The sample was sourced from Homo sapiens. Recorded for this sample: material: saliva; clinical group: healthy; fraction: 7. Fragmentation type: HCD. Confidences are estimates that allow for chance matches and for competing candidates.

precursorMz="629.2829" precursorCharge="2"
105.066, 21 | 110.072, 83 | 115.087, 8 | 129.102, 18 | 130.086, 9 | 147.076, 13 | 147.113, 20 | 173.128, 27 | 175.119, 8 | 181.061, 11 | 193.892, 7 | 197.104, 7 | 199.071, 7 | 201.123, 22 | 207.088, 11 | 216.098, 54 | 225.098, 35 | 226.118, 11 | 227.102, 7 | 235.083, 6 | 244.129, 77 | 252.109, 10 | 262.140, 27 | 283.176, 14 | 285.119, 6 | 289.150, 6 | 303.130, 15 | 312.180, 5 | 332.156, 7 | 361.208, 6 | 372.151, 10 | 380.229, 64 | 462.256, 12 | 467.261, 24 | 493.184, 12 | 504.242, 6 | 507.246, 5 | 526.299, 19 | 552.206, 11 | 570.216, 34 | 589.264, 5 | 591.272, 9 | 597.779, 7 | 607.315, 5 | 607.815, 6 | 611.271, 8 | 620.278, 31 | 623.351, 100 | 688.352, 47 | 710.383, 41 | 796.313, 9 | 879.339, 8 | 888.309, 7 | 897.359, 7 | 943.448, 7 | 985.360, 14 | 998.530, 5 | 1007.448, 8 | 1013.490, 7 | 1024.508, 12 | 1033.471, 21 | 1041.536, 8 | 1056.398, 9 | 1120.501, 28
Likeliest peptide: HSTEDPETVDK (prob. 0.99)
Modifications: none | Chemical formula: C51H80N14O23 | Share of listed intensity explained: 47% | Cleavages seen: 7 of 10 | From protein: Transmembrane protease serine 11E (TMPRSS11E, Q9UL52) | Protein's organism: Homo sapiens | Order not fixed by the main ion series: T3-D5, P6-E7
Labelled peaks: 110.072 = immonium H, 129.102 = y1-H2O, 130.086 = y1-NH3, 147.113 = y1, 173.128 = internal-TV-CO, 197.104 = a2, 201.123 = internal-TV, 207.088 = b2-H2O, 225.098 = b2, 227.102 = internal-PE, 244.129 = y2-H2O, 262.140 = y2, 361.208 = y3, 462.256 = y4, 552.206 = b5-H2O, 570.216 = b5, 620.278 = parent-H2O++, 688.352 = y6, 796.313 = b7, 897.359 = b8, 1033.471 = y9, 1120.501 = y10